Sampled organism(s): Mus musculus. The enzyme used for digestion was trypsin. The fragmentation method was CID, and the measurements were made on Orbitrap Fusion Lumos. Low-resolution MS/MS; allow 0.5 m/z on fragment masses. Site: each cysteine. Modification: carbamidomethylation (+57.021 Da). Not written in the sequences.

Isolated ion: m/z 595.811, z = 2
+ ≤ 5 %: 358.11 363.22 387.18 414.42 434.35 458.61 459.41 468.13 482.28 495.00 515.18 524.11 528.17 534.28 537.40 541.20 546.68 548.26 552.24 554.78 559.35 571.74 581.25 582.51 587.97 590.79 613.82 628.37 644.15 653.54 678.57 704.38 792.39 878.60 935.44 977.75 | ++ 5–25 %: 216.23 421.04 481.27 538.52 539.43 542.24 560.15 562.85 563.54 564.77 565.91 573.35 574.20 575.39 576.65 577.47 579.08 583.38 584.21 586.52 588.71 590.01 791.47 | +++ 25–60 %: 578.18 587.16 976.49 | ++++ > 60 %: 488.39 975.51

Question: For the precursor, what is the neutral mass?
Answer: 1189.607 Da, which is the difference m/z − 1.00728 multiplied by 2.

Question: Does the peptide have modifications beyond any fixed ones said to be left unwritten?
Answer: None.

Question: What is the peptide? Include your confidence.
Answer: SKPSSAAQASTR
Match probability: 99%
Alternative assignments: none

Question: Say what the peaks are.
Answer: 216.23 b2, 363.22 y3, 434.35 y4, 488.39 y10++, 587.16 p-H2O++, 704.38 y7, 791.47 y8, 792.39 y8 isotope, 878.60 y9, 975.51 y10, 976.49 y10 isotope

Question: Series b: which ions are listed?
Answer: b2.

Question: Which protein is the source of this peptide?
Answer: Neurabin-1 (Ppp1r9a, H3BJD6), residues 1070 to 1081.

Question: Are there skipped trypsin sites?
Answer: It has none.

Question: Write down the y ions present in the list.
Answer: y3, y4, y7, y8, y9 and y10.